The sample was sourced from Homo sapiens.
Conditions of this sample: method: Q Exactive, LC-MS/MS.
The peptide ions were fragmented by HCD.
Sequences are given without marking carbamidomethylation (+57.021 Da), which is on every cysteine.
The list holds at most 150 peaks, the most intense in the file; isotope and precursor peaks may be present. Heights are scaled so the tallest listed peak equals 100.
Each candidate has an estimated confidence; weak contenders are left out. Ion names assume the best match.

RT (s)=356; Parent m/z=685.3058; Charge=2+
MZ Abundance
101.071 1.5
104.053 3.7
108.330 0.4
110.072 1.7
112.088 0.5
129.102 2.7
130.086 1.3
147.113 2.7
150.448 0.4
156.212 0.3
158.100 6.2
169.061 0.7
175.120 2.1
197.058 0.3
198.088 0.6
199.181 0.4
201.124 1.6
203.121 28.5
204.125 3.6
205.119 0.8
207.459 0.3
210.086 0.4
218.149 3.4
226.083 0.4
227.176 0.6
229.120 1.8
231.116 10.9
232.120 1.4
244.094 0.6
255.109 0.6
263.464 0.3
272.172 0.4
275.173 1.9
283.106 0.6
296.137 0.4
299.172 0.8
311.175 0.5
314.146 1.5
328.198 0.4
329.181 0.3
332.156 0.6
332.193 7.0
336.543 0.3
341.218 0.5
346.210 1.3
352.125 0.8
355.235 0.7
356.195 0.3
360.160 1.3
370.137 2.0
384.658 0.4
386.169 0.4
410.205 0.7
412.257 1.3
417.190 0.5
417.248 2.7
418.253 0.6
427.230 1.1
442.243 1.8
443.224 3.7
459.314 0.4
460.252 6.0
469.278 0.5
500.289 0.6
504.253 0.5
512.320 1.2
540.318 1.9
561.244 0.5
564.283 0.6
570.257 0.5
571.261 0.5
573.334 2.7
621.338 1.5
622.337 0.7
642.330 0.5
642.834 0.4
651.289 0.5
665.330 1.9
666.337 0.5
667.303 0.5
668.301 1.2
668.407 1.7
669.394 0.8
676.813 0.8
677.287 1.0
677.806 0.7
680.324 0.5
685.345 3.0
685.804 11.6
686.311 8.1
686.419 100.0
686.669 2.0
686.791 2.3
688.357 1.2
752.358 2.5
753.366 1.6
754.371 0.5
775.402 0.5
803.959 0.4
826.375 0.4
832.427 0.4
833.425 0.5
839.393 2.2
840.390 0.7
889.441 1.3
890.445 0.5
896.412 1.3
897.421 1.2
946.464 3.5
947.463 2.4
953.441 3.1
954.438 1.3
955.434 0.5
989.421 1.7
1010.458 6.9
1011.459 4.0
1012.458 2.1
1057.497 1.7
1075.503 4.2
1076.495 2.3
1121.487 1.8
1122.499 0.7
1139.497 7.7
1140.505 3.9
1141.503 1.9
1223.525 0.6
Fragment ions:
- 147.11: y1 +K
- 218.15: y2 +A
- 346.21: y3 +Q
- 417.25: y4 +A
- 564.28: y5 +M[+15.9949]
- 665.33: y6 +T
- 752.36: y7 +S
- 839.39: y8 +S
- 896.41: y9 +G
- 953.44: y10 +G
- 1010.46: y11 +G
- 1139.50: y12 +E
- 570.26: y12++
- 231.12: b2 +MV
- 360.16: b3 +E
- 1223.53: b13
- 129.10: y1-H2O
- 130.09: y1-NH3
- 201.12: y2-NH3
- 328.20: y3-H2O
- 329.18: y3-NH3
- 889.44: y10-CH4SO
- 946.46: y11-CH4SO
- 1075.50: y12-CH4SO
- 1121.49: y12-H2O
- 561.24: y12-H2O++
- 203.12: a2
- 226.08: internal EGG-H2O
- 229.12: internal VE
- 244.09: internal EGG
- 101.07: immonium Q
- 104.05: immonium M
- 204.13: a2 isotope
- 232.12: b2 isotope
- 418.25: y4 isotope
- 666.34: y6 isotope
- 753.37: y7 isotope
- 754.37: y7 2nd isotope
- 840.39: y8 isotope
- 890.45: y10-CH4SO isotope
- 897.42: y9 isotope
- 947.46: y11-CH4SO isotope
- 954.44: y10 isotope
- 955.43: y10 2nd isotope
- 1011.46: y11 isotope
- 1012.46: y11 2nd isotope
- 1122.50: y12-H2O isotope
- 1140.51: y12 isotope
- 1141.50: y12 2nd isotope
Match: MVEGGGSSTM[+15.9949]AQAK
Confidence: high
Mods: oxidation on M10
Error: -3.1 ppm
From protein: Uroporphyrinogen decarboxylase (UROD, P06132)
Position in protein: 165-178
Protein's organism: Homo sapiens
Residues the ladder does not order: M1-V2